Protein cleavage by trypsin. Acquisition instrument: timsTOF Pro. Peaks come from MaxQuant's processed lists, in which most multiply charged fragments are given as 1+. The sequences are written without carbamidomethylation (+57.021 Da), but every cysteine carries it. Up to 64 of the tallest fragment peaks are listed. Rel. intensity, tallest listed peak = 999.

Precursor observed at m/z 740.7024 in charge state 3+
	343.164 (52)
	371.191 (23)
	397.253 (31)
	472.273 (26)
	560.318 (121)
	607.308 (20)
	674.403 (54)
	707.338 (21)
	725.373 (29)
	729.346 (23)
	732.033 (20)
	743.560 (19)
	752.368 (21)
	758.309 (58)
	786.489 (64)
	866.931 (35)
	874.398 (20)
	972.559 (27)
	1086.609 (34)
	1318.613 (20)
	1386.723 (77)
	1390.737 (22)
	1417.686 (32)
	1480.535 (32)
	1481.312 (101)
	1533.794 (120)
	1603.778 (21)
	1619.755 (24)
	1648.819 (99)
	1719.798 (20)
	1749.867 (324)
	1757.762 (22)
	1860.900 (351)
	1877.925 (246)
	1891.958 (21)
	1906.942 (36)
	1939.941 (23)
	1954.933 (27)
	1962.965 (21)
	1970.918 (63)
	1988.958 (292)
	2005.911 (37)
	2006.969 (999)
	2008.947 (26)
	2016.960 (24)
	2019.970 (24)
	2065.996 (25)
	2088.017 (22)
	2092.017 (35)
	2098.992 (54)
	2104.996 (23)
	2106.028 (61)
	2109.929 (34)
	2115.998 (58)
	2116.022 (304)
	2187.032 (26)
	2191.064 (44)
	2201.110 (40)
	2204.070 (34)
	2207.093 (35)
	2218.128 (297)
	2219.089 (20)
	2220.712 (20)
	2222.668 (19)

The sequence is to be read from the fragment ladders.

Neutral precursor mass: 2219.085 Da, from m/z 740.7024 at charge 3+.

y ions in order from the C-terminus, measured from water plus a proton (19.018):
y? 397.253: +378.235 = a gap that this step does not resolve
y? 560.318: +163.065 = Y
y? 786.489: +226.171 = tentatively L/I + L/I
y? 972.559: +186.070 = W
y? 1086.609: +114.050 = N
y? 1386.723: +300.114 = a gap that fits H + Y, or N + W (order open)
y? 1533.794: +147.071 = F
y? 1648.819: +115.025 = D
y? 1749.867: +101.048 = T
y? 1877.925: +128.058 = Q
y? 2006.969: +129.044 = E
y? 2106.028: +99.059 = V
Remainder from the last y ion to MH+: 114.06 = N

What the steps support is NVEQTDF[gap 300.114]NW[gap 226.171]Y[gap 378.235]; they leave the rest open.

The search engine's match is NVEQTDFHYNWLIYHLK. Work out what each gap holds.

The gap of 300.114 is HY, calculated 300.122.
The gap of 226.171 is LI, calculated 226.168.
The gap of 378.235 is HLK, calculated 378.238.
The peptide's calculated mass is 2219.080 Da.

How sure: secure, 99%
Fragment annotation: 2006.969 -> y15; 1860.900 -> y14-NH3; 1749.867 -> y13; 1988.958 -> y15-H2O; 1877.925 -> y14; 560.318 -> y4; 1533.794 -> y11; 1648.819 -> y12; 1386.723 -> y10; 786.489 -> y6; 2106.028 -> y16; 343.164 -> b3; 866.931 -> y13-NH3^2; 1086.609 -> y8; 397.253 -> y3; 972.559 -> y7; 2088.017 -> y16-H2O